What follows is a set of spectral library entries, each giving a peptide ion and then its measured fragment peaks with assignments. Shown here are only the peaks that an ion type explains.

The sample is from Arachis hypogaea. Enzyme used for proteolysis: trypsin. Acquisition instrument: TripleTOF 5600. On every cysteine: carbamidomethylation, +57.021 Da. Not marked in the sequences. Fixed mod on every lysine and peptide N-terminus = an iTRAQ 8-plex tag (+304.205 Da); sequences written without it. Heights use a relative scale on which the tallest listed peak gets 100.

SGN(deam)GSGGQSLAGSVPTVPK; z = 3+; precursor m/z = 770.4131
392.247 -> I=17 "b1"
451.322 -> I=49 "y1"
548.372 -> I=100 "y2"
564.298 -> I=38 "b3"
647.452 -> I=28 "y3"
747.363 -> I=24 "b6-H2O"
845.546 -> I=87 "y5"
950.457 -> I=42 "b8"
950.509 -> I=16 "y18-H2O^2"
1019.472 -> I=44 "b9-H2O"
1020.447 -> I=19 "b9-NH3"
How sure: high

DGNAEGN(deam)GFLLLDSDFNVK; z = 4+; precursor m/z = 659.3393
201.123 -> I=11 "LD-CO internal"
227.175 -> I=12 "LL internal"
229.118 -> I=14 "LD internal"
305.214 -> I=11 "whole tag"
320.123 -> I=6 "N(deam)GF internal"
420.234 -> I=46 "b1"
431.177 -> I=7 "LDSD internal"
451.317 -> I=100 "y1"
477.262 -> I=16 "b2"
550.390 -> I=20 "y2"
563.314 -> I=13 "a3"
591.305 -> I=72 "b3"
662.328 -> I=22 "b4"
664.435 -> I=15 "y3"
791.388 -> I=23 "b5"
848.406 -> I=7 "b6"
1003.422 -> I=7 "b8-NH3"
1020.441 -> I=30 "b8"
1128.580 -> I=7 "y7"
1167.542 -> I=16 "b9"
How sure: high